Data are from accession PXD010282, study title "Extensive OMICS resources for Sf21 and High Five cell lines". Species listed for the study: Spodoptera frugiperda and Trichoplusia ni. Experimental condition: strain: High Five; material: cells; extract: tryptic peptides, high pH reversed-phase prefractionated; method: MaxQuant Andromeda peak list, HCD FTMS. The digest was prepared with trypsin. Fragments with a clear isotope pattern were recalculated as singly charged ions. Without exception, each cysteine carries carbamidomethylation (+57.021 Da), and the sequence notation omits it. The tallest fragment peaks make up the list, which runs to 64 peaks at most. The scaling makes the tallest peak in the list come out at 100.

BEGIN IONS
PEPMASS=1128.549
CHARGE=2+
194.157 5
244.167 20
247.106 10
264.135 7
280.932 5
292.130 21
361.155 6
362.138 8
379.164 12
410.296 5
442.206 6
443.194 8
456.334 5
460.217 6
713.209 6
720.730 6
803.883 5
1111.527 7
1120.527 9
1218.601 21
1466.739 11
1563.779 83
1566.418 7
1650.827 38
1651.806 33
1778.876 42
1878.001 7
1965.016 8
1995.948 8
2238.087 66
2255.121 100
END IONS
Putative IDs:
1. QYSVQSPTFTSFRPQEEPK 90%
Modifications: none | Formula: C101H150N26O33 | Calculated mass: 2255.0859 Da | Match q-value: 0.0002 | Source protein: Talin-1 isoform X1 (LOC113499982, A0A7E5W6Y1) | Protein positions: 3248-3266 | Neutral mass: 2255.083 Da
Assignments:
y2 244.167
a2 264.135
b2 292.130
b3-H2O 361.155
b3-NH3 362.138
b3 379.164
b4-H2O 460.217
y10 1218.601
y12 1466.739
y13 1563.779
y14 1650.827
y15 1778.876